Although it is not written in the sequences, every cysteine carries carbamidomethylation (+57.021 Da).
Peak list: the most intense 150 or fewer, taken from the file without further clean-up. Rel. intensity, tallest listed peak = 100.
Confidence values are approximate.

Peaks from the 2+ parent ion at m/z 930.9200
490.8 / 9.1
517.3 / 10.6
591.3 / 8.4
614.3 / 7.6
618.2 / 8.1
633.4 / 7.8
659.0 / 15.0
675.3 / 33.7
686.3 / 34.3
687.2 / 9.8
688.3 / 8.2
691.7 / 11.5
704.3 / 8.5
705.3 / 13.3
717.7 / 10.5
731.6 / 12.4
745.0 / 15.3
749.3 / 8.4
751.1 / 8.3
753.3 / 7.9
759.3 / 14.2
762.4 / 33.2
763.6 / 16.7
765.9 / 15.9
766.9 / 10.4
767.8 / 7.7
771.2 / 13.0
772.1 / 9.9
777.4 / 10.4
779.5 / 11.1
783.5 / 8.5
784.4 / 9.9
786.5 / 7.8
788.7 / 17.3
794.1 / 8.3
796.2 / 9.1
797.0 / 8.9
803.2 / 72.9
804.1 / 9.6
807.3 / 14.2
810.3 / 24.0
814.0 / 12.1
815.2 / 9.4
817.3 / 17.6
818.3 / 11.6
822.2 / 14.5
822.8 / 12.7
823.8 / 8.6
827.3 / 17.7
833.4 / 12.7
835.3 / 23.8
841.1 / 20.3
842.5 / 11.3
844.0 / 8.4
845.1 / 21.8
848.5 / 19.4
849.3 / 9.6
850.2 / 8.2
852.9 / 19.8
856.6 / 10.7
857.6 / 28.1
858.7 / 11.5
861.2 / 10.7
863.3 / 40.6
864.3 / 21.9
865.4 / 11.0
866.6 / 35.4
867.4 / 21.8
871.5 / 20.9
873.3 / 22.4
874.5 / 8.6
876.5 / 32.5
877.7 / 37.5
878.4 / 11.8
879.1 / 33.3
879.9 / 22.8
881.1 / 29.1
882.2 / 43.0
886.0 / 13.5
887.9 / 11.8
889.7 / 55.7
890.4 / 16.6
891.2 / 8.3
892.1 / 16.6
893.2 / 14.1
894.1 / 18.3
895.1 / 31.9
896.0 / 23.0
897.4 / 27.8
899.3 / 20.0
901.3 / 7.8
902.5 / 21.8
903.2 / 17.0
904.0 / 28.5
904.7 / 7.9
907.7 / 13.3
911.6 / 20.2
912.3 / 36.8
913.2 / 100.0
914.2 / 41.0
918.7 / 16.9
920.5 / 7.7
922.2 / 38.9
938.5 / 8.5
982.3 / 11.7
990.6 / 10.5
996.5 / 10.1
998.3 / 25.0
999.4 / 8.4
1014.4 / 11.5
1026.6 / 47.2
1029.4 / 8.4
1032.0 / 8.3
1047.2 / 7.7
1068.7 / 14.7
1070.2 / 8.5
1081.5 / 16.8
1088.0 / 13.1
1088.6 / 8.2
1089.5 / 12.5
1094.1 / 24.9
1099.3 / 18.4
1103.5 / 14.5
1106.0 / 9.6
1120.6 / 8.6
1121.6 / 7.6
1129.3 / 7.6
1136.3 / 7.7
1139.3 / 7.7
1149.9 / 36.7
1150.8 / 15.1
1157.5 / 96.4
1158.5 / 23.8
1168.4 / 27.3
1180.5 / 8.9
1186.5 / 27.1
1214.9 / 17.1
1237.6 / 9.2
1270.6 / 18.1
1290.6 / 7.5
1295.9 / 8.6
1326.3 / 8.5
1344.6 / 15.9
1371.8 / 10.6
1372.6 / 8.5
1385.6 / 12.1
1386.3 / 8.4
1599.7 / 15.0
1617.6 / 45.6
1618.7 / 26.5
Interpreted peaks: 517.3 y5, 591.3 b5, 618.2 y6, 675.3 y7, 686.3 b6-H2O or y13^2, 704.3 b6, 762.4 y8, 763.6 y8 isotope, 807.3 a7, 817.3 b7-H2O, 818.3 b7-H2O isotope, 835.3 b7, 863.3 y9, 864.3 y9 isotope, 922.2 p-H2O^2, 998.3 b8, 999.4 b8 isotope, 1026.6 y10, 1081.5 b9-H2O, 1139.3 y11-H2O, 1157.5 y11, 1158.5 y11 isotope, 1168.4 b10-H2O, 1186.5 b10, 1270.6 y12, 1344.6 b12, 1617.6 b15, 1618.7 b15 isotope
Interpretation: TDICTIMYTSGTTGDPK
Posterior probability: 0.99
Calculated mass: 1859.8281 Da
Neutral mass: 1859.825 Da
Residues the ladder does not order: T1-T5, T13-D15, P16-K17

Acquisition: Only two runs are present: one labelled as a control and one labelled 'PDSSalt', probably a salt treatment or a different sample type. Digestion: trypsin. The fragments were produced by CID. Fragments were measured at unit resolution, so match them within 0.5 m/z.